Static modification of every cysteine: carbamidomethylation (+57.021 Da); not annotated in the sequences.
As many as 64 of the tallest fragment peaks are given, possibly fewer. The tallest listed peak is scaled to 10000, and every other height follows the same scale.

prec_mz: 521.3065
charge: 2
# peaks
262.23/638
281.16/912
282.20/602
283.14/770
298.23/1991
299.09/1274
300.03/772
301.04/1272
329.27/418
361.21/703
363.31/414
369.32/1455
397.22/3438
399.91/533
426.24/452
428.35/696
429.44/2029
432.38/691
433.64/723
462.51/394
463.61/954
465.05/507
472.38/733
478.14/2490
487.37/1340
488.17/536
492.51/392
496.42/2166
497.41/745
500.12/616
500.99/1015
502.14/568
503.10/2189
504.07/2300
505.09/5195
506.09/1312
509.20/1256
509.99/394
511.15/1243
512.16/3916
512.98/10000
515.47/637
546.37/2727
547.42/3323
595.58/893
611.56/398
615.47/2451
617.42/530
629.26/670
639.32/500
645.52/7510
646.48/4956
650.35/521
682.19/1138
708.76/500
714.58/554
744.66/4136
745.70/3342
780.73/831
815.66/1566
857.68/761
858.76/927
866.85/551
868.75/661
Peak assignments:
mz,ion
262.23,y_2 +SR
361.21,y_3 +V
432.38,y_4 +A
546.37,y_5 +N
645.52,y_6 +V
744.66,y_7 +V
857.68,y_8 +I
429.44,y_8 2+
298.23,b_3 +SPI
397.22,b_4 +V
496.42,b_5 +V
780.73,b_8 +NAV
369.32,a_4
512.16,p-H2O 2+
497.41,b_5 13C
Best candidate: SPIVVNAVSR
How sure: almost certain
Modified residues: none; Molecular formula: C45H80N14O14; Calculated monoisotopic mass: 1040.5978 Da; Error: +0.6 ppm; Bond coverage: 7 of 9; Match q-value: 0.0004; Observed mass: 1040.598 Da; Residues the ladder does not order: S1-P2, S9-R10

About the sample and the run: The sample material stems from Selaginella moellendorffii. Recorded for this sample: run type: fraction series; material: green tissue; extract: native protein extract, size exclusion chromatography; fraction: SEC fraction 33. The proteins were cleaved with trypsin. Acquisition was done on Orbitrap Fusion Lumos. MS2 resolution: low (0.5 m/z tolerance).